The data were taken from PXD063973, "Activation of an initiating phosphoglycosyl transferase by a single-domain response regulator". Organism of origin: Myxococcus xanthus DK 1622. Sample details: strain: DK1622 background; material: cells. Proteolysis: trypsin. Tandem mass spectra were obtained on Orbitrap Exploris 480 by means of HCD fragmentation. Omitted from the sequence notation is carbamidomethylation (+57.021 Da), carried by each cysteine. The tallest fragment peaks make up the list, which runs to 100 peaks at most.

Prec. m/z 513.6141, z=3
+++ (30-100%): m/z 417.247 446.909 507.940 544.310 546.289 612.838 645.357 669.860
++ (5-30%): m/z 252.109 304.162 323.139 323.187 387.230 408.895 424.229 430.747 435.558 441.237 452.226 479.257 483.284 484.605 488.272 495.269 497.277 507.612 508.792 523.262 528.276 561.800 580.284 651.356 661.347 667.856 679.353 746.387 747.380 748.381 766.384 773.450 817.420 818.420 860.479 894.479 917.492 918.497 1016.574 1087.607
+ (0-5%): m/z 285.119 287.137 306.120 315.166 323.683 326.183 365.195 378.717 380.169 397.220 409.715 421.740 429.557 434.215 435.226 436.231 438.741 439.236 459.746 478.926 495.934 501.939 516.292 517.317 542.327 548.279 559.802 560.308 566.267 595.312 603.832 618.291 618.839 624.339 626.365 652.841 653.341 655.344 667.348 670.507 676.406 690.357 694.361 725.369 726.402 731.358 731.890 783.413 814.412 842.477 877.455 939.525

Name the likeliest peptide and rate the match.
SLNHAGVSKVEIER
Assignment confidence: near certain, 99%

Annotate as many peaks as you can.
y2 at 304.162, y3 at 417.247, y4 at 546.289, y5 at 645.357, y6 at 773.450, y6^2 at 387.230, y7 at 860.479, y7^2 at 430.747, y9 at 1016.574, y9^2 at 508.792, y10 at 1087.607, y10^2 at 544.310, y11^2 at 612.838, y11^3 at 408.895, y12^2 at 669.860, y12^3 at 446.909, y13^2 at 726.402, y13^3 at 484.605, b3 at 315.166, b4 at 452.226, b5 at 523.262, b6 at 580.284, b7 at 679.353, b8 at 766.384, b9 at 894.479, b10^2 at 497.277, b11^2 at 561.800, y2-NH3 at 287.137, y4-H2O at 528.276, y6-NH3^2 at 378.717, y7-H2O at 842.477, y7-H2O^2 at 421.740, y11-H2O^2 at 603.832, b4-H2O at 434.215, b7-H2O at 661.347, b8-H2O at 748.381, b9-NH3 at 877.455, b9-H2O^2 at 438.741, b10-H2O^2 at 488.272, a4 at 424.229, a5 at 495.269, a7 at 651.356, prec-H2O^3 at 507.612, prec-NH3^3 at 507.940, int NH at 252.109, int LNH at 365.195, int NHAG at 380.169, int LNHA at 436.231